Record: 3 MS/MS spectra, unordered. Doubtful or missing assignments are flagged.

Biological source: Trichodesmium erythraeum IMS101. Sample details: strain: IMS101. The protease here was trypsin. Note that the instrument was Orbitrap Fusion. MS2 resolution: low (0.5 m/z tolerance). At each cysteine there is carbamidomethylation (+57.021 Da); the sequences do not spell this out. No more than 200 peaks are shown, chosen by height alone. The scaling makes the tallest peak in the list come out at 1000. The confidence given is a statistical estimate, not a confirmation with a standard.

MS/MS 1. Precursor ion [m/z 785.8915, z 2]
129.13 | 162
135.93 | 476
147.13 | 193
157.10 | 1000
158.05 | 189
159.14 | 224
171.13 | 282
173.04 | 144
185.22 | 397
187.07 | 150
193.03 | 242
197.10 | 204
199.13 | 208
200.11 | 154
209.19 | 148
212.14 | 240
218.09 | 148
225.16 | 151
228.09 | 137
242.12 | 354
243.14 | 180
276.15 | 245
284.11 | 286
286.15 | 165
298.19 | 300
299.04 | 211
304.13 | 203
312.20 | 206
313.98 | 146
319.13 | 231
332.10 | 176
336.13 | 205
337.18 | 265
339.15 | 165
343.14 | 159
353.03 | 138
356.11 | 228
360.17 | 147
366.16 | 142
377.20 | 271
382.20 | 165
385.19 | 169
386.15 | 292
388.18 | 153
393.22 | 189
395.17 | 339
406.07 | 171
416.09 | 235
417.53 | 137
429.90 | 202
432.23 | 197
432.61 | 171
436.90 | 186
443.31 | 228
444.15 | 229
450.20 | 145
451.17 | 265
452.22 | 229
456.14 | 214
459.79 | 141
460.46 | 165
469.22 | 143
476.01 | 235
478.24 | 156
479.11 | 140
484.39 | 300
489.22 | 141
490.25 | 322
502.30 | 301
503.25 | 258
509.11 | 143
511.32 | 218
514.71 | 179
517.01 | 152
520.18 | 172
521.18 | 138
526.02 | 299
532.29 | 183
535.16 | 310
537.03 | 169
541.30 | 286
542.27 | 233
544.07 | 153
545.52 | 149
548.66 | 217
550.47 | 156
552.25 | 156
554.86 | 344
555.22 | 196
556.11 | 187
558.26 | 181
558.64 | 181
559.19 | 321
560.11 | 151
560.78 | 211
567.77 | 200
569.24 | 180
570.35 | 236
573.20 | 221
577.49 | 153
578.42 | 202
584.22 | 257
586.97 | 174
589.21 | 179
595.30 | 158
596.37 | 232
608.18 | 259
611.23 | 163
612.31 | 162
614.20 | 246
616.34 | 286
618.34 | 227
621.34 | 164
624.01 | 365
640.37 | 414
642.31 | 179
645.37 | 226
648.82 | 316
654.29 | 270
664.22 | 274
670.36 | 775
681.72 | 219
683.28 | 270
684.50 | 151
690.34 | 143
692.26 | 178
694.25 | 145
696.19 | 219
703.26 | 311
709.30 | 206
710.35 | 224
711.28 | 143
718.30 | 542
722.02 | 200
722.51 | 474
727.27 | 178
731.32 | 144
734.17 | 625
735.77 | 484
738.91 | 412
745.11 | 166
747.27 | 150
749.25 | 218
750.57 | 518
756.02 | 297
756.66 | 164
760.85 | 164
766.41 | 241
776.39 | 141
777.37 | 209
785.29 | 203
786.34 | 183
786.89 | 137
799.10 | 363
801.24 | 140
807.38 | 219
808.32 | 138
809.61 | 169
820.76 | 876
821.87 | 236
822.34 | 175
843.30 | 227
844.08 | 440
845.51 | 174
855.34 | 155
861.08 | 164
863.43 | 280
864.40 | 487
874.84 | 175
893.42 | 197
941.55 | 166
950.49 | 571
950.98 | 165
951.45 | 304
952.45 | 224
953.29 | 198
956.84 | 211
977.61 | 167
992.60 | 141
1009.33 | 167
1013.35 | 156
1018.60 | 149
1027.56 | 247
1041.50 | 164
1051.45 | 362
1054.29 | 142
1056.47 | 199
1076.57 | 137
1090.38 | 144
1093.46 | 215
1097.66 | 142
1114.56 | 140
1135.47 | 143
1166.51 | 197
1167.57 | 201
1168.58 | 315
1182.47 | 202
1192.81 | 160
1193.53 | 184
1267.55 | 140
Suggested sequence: not identified

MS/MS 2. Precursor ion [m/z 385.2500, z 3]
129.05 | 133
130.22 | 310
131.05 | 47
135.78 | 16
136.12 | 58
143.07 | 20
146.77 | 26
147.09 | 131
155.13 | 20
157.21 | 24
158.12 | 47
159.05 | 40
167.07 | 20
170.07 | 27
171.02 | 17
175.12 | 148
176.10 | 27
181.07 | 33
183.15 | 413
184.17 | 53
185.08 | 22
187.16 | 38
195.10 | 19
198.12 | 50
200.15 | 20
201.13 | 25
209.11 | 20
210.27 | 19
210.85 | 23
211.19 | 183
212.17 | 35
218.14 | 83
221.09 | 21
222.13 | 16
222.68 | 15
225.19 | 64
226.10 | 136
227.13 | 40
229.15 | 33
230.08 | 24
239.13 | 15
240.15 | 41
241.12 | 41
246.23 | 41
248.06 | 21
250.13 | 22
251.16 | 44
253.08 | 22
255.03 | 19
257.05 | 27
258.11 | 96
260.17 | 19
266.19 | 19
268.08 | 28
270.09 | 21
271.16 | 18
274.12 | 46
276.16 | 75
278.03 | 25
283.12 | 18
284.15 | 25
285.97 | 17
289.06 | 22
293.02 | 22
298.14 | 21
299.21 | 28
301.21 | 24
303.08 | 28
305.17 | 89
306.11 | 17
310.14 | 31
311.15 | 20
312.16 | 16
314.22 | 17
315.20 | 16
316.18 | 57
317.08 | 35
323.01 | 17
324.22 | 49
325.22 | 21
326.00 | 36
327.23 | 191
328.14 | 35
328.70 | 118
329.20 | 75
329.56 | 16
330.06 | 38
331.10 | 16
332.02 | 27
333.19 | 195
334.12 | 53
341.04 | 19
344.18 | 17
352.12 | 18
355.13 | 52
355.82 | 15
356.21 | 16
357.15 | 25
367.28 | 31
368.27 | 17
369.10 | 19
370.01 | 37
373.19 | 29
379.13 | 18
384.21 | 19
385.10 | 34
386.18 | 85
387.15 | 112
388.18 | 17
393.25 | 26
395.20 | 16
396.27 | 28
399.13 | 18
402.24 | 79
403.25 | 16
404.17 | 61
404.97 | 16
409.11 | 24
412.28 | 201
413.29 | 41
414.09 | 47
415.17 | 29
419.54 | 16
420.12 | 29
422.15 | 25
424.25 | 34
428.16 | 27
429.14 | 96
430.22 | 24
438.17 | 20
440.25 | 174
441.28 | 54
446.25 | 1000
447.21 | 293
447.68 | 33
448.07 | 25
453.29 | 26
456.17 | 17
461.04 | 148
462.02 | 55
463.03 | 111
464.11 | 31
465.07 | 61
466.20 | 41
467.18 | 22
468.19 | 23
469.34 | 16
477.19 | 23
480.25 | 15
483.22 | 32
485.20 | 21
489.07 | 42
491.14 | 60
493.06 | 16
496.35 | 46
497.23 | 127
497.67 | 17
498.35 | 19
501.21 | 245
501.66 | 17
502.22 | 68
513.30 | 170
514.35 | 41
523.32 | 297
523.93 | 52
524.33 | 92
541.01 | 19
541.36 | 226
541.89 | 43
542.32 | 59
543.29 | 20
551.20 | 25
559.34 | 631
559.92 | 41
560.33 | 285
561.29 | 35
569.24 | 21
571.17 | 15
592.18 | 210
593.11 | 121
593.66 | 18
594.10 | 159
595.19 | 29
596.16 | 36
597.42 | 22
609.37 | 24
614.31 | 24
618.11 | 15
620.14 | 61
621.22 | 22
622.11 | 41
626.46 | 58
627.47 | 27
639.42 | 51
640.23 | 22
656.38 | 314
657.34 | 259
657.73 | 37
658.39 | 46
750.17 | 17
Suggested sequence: no peptide assigned

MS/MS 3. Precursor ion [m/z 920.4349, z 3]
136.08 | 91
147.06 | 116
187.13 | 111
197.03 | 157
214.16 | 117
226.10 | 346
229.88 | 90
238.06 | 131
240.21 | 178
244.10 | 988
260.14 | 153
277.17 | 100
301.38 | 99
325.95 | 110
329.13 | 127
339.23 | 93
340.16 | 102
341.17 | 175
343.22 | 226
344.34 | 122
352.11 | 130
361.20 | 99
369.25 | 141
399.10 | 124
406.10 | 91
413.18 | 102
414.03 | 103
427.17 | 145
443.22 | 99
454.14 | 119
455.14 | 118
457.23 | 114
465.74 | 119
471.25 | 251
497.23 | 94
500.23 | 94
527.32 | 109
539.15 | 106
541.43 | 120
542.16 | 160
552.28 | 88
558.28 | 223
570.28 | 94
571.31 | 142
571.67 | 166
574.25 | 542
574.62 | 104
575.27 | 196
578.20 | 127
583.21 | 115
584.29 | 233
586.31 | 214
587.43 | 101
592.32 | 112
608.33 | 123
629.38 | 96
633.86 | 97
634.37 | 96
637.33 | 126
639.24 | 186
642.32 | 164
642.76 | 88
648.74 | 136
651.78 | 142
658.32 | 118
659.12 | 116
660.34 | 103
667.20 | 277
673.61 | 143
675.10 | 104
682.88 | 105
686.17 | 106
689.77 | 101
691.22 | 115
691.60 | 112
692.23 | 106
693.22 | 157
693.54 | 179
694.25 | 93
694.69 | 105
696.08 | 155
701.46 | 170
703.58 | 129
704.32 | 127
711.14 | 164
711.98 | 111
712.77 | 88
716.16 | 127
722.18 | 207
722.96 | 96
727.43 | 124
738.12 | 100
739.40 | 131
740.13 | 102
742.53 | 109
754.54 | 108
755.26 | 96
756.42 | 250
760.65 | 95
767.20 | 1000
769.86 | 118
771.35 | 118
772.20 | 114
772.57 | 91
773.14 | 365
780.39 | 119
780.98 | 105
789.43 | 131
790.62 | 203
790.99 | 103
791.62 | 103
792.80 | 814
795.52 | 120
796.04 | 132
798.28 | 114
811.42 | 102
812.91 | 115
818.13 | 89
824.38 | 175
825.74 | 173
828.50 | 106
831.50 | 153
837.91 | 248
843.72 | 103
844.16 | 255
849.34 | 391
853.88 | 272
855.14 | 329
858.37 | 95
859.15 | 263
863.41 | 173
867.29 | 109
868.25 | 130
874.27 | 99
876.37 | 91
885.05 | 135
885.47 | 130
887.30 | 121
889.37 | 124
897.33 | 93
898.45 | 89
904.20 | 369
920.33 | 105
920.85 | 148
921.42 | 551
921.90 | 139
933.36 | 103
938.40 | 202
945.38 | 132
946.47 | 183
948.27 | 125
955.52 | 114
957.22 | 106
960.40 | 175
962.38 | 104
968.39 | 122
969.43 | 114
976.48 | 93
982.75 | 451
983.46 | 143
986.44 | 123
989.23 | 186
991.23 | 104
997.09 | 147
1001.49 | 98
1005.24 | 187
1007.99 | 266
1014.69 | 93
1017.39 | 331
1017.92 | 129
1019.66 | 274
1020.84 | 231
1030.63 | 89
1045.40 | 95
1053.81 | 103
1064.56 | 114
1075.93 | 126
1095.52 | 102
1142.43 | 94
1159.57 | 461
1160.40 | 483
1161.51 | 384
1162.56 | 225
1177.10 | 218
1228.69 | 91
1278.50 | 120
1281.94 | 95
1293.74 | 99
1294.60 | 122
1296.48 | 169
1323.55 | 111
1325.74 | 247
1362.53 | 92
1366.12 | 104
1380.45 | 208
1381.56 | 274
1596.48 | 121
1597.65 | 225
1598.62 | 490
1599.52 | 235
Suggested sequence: not identified